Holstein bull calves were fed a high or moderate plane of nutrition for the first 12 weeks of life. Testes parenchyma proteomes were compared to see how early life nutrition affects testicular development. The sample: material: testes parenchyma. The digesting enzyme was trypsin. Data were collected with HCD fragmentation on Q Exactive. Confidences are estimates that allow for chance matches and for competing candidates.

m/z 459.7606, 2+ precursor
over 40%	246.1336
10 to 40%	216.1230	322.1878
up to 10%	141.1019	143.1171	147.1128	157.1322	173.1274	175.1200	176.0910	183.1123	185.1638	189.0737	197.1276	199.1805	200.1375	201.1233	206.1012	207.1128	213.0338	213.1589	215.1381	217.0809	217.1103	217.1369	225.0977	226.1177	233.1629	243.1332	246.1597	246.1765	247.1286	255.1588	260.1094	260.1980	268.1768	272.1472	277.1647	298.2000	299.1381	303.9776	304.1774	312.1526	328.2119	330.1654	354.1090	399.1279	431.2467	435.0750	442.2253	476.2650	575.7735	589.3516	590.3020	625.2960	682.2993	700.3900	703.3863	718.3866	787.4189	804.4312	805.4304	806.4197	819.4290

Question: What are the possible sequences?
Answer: LSEITDLK
Confidence in the match: confident

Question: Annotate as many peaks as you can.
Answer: 805.4304 y7+; 147.1128 y1+; 260.1980 y2+; 173.1274 a2+; 201.1233 b2+; 718.3866 y6+; 589.3516 y5+; 476.2650 y4+; 330.1654 b3+; 183.1123 b2-H2O+; 312.1526 b3-H2O+; 700.3900 y6-H2O+; 787.4189 y7-H2O+

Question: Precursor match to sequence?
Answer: Since the calculated m/z is 459.7608, the error works out to -0.3 ppm.

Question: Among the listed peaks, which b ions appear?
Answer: b2 and b3.

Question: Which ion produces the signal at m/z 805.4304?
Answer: The ion y7+ accounts for m/z 805.4304: the last 7 residues (SEITDLK), charge 1+.

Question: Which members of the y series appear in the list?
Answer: y1, y2, y4, y5, y6 and y7.